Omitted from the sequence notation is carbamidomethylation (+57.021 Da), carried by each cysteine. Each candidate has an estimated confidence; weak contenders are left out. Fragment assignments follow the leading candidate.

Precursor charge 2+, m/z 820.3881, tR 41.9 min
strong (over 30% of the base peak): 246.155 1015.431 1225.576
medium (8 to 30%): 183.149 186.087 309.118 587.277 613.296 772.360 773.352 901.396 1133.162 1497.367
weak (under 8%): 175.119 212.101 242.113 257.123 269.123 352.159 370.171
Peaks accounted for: 175.119 y1+, 186.087 b2+, 246.155 y2+, 257.123 b3+, 587.277 y5+, 613.296 y11++, 772.360 y7+, 901.396 y8+, 1015.431 y9+, 1225.576 y11+
Proposed peptide: ANAGTPINENAPEDAR
Conf.: 99%
Precursor mass error: +1.1 ppm; Cleavages seen: 9 of 15; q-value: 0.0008; Observed mass: 1638.762 Da; Order taken from the database: A1-N2, G4-T5, P6-I7, N10-A11, P12-D14

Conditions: Peptides were produced with trypsin as the protease. Run on Q Exactive.